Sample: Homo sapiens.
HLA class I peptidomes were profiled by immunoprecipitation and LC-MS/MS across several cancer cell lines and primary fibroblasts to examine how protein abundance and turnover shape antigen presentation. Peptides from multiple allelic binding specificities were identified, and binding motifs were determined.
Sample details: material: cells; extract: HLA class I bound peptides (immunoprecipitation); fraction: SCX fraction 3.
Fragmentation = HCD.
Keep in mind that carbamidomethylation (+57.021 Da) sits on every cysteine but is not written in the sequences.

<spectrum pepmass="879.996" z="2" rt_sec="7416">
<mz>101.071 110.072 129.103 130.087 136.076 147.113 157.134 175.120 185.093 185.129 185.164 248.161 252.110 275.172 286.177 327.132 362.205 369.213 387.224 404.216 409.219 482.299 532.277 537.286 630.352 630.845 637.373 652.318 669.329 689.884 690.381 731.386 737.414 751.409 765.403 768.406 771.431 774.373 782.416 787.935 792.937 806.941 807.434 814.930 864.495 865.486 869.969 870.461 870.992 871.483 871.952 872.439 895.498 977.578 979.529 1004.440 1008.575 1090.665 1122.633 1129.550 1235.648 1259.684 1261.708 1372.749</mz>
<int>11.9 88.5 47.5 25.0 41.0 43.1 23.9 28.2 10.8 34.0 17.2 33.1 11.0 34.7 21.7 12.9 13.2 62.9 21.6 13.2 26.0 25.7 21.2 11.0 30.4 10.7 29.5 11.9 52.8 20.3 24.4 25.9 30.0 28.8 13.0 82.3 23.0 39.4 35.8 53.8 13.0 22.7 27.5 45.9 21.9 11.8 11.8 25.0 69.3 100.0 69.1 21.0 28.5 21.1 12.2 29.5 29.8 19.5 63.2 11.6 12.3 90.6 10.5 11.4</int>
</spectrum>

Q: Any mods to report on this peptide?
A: Nope.

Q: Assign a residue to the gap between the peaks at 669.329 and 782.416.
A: Taking the difference yields 113.087, in agreement with leucine or isoleucine (L/I), residue mass 113.084.

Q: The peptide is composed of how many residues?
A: 16 amino acid residues.

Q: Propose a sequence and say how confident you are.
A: AITTLHNLLLHQEGAK
Estimated probability: 99%

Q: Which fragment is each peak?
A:
y1+ +K	147.113
y3+ +GA	275.172
y4+ +E	404.216
y5+ +Q	532.277
y6+ +H	669.329
y7+ +L	782.416
y8+ +L	895.498
y9+ +L	1008.575
y10+ +N	1122.633
y11+ +H	1259.684
y11++	630.352
y12+ +L	1372.749
y13++ +T	737.414
y14++ +T	787.935
b2+ +AI	185.129
b3+ +T	286.177
b4+ +T	387.224
b6+ +LH	637.373
b7+ +N	751.409
b8+ +L	864.495
b9+ +L	977.578
b10+ +L	1090.665
b14++	771.431
b15++ +A	806.941
y1-H2O+	129.103
y1-NH3+	130.087
y6-NH3+	652.318
y7-NH3+	765.403
b4-H2O+	369.213
b5-H2O+	482.299
a2+	157.134
precursor-H2O++	870.992
precursor-NH3++	871.483
int. HN	252.110
Q immonium	101.071
H immonium	110.072

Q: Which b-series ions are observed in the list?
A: b2, b3, b4, b6, b7, b8, b9, b10, b14 and b15.

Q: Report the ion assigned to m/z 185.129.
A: The annotation at m/z 185.129 is b2+, which stands for the first 2 residues (AI), charge 1+.

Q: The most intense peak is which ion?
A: That peak, m/z 871.483, is precursor-NH3++: the whole peptide after loss of ammonia.

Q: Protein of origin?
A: Catenin beta-1 (CTNNB1, P35222), residues 255 to 270.